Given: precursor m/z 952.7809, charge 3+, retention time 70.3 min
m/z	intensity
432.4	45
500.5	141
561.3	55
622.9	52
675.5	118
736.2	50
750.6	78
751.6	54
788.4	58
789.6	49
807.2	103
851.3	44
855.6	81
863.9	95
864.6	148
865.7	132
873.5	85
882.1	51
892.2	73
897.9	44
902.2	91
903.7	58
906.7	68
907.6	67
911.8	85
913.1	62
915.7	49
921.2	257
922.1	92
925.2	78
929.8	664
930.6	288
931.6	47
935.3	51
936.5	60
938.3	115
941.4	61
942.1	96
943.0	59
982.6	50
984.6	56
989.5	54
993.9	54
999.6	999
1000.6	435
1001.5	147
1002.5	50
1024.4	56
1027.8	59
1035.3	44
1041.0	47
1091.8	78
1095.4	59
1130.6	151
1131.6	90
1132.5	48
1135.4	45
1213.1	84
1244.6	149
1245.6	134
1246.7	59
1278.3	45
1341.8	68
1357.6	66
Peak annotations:
432.4: y3 +EQR
561.3: y4 +E
675.5: y5 +N
788.4: y6 +L
902.2: y7 +N
999.6: y8 +P
500.5: y8^2
1130.6: y9 +M
1244.6: y10 +N
622.9: y10^2
1357.6: y11 +L
736.2: y12^2 +I
882.1: y14^2 +YE
750.6: b12^2
807.2: b13^2 +L
863.9: b14^2 +N
929.8: b15^2 +M
1091.8: b18^2 +PNL
1213.1: b20^2 +NE
1341.8: b22^2 +EQ
1000.6: y8 M+1
1131.6: y9 M+1
1245.6: y10 M+1
Leading candidate: FNKDQQS[Formyl]AFYEILNMPNLNEEQR
Probability: 40%
Runners-up: [Formyl]-FNKDQQSAFYEILNMPNLNEEQR, probability 35%; FNK[Formyl]DQQSAFYEILNMPNLNEEQR, probability 5%
The peaks do not settle the modification site.
Precursor neutral mass: 2855.321 Da

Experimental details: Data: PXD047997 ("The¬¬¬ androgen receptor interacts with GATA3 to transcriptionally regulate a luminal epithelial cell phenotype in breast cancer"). Species of origin: Homo sapiens. Recorded for this sample: material: breast cancer cell line chromatin; extract: chromatin immunoprecipitation (RIME). Enzymatic digestion was performed using trypsin. Instrument: LTQ Orbitrap Velos; fragmentation: CID. Fragment masses are of low resolution, good to about 0.5 m/z.